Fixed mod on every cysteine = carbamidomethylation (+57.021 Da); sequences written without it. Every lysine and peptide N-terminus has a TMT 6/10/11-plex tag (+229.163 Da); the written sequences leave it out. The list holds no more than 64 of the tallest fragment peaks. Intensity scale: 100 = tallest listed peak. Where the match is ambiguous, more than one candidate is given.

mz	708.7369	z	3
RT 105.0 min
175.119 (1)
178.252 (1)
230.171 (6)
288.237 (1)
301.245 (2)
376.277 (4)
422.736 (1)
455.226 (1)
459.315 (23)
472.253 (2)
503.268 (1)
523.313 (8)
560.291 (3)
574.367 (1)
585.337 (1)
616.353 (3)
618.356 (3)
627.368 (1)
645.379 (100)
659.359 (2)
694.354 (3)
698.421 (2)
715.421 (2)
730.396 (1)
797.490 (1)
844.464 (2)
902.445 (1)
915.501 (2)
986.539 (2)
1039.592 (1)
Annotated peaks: 175.119 -> y1, 230.171 -> cleaved tag, 455.226 -> y4-NH3, 472.253 -> y4, 503.268 -> b3, 585.337 -> y5, 616.353 -> b4, 698.421 -> y6, 715.421 -> b5, 797.490 -> y7, 844.464 -> b6, 915.501 -> b7, 986.539 -> b8, 1039.592 -> y9
Candidate peptides:
1. SGEIVEAAVNQVIIPAER [fairly high, 90%]
Molecular formula: C90[13C]4H159N24[15N]O30
Precursor mass error: +4.7 ppm
Matched intensity: 16%
Cleavages seen: 12 of 17
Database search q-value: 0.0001
Taxon: Desulfitobacterium hafniense
Precursor neutral mass: 2123.189 Da

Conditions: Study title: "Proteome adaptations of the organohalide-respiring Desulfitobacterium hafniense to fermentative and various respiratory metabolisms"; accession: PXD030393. This sample is of Desulfitobacterium hafniense DCB-2 origin. Sample conditions: strain: DCB-2; material: cells; extract: OFF-Gel peptide fraction; fraction: 01. Proteolysis: trypsin. Instrument and fragmentation method: Orbitrap Fusion Lumos, HCD.